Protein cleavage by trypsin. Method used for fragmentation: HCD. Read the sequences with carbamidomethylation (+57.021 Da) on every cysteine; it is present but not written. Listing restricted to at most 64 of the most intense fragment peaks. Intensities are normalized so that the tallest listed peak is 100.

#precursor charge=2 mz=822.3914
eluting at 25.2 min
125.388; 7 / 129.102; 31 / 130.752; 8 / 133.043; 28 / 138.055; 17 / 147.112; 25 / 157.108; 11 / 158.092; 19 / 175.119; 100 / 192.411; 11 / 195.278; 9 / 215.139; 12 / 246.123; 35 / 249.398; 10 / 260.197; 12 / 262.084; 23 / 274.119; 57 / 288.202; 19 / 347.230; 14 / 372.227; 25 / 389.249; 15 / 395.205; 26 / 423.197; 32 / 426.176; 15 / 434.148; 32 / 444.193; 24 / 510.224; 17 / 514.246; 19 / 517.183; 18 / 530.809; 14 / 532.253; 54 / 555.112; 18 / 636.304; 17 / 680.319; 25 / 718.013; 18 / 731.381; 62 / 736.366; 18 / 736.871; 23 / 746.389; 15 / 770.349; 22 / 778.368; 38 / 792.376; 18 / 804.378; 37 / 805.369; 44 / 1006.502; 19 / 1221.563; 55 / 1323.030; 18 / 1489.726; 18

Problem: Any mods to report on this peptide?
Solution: No modification to report.

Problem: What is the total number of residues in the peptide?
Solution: 14 residues in total.

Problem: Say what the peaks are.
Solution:
| m/z | ion |
|---|---|
| 147.112 | y1 +K |
| 260.197 | y2 +L |
| 347.230 | y3 +S |
| 636.304 | y5 +CE |
| 1006.502 | y8 +QEI |
| 1221.563 | y10 +SQ |
| 736.366 | y12(2+) +IH |
| 423.197 | b4 |
| 510.224 | b5 +S |
| 129.102 | y1-H2O |
| 731.381 | y6-H2O |
| 395.205 | a4 |
| 133.043 | imm. C(cam) |
| 736.871 | y12(2+) M+1 |

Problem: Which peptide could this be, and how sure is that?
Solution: {"GDIHSQQEICESLK": "99%"}

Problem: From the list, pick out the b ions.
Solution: b4 and b5.

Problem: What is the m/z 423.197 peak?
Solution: That's b4 at m/z 423.197, in other words the first 4 residues (GDIH), charge 1+.

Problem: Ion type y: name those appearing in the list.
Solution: y1, y2, y3, y5, y8, y10 and y12.

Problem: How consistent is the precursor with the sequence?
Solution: The m/z calculates to 822.3883, so the error is +3.7 ppm.